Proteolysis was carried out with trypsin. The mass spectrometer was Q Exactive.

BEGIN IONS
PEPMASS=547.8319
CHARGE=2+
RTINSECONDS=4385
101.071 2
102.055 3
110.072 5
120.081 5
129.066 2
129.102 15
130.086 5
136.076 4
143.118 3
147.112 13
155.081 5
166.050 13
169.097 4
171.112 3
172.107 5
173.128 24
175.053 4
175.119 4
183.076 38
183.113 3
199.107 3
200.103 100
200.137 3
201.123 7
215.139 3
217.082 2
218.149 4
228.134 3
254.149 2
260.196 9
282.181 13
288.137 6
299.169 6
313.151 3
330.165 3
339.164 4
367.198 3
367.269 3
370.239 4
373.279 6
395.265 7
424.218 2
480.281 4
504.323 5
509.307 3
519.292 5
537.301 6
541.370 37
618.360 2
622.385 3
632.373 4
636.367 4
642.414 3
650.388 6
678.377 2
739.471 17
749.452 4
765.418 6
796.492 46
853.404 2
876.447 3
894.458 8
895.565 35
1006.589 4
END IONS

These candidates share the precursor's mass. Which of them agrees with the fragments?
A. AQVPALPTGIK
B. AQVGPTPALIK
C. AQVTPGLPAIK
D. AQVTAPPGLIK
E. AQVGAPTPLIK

Best fit: B
Matches (b and y ions) = 6 for A, 11 for B, 7 for C, 7 for D and 9 for E.

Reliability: 99%
Ions assigned: b2+ (200.103), y8+ (796.492), b2-NH3+ (183.076), y5+ (541.370), y9+ (895.565), y7+ (739.471), y1-H2O+ (129.102), PAL internal (282.181), y1+ (147.112), y2+ (260.196), PALI internal (395.265), b3+ (299.169), y3+ (373.279), y1-NH3+ (130.086), a2+ (172.107), GP internal (155.081), b4-NH3+ (339.164), y7++ (370.239), PA internal (169.097), PTPAL internal (480.281), y10-NH3+ (1006.589), PT internal (199.107), QV-CO internal (200.137), y6+ (642.414), PT-CO internal (171.112), PTPA internal (367.198), QV internal (228.134), VGP internal (254.149), imm. Q (101.071)